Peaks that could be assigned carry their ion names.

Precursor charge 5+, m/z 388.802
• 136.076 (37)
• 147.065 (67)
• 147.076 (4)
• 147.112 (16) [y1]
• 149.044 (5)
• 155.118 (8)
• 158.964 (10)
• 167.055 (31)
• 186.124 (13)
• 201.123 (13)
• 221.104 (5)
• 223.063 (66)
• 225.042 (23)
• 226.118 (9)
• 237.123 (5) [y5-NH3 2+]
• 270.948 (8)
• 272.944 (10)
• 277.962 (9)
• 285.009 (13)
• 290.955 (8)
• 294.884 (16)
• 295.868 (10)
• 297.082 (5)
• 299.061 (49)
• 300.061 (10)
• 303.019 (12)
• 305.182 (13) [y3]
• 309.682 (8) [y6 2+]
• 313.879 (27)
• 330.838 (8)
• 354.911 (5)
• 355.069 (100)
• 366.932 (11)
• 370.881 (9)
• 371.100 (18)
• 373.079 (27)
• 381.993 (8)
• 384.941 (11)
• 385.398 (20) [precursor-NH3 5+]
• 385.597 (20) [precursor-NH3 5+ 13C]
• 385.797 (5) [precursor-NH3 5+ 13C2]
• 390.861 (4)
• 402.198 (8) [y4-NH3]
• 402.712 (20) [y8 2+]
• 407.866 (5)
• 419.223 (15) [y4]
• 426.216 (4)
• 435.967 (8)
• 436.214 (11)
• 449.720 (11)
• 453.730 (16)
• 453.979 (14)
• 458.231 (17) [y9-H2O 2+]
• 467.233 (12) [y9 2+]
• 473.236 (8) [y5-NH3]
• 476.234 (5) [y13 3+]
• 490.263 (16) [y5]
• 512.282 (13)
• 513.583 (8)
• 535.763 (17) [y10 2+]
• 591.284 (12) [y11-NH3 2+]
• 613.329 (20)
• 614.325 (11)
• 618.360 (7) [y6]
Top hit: KAGKEDIQHEADKANGTK [very high, 99%]
PTMs: none; Explained intensity: 22%; Residues the ladder does not order: K1-E5, D6-Q8, A11-D12, G16-T17

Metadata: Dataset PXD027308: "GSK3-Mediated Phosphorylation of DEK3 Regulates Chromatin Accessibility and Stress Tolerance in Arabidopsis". Sample species: Arabidopsis thaliana. 10-day-old seedlings formaldehyde cross-linked; nuclei isolated, chromatin sonicated; anti-GFP immunoprecipitation; glycine elution, trypsin digestion; nanoLC (UltiMate 3000, 2 h gradient) on Q Exactive. Recorded for this sample: material: seedling nuclei; time: 10 days old; genotype: DEK3 T313D-GFP (phospho-mimic); treatment: GFP immunoprecipitation; extract: anti-GFP pull-down of cross-linked nuclear extract. The enzyme used for digestion was trypsin. Peptides were fragmented with HCD and the spectra were recorded on Q Exactive.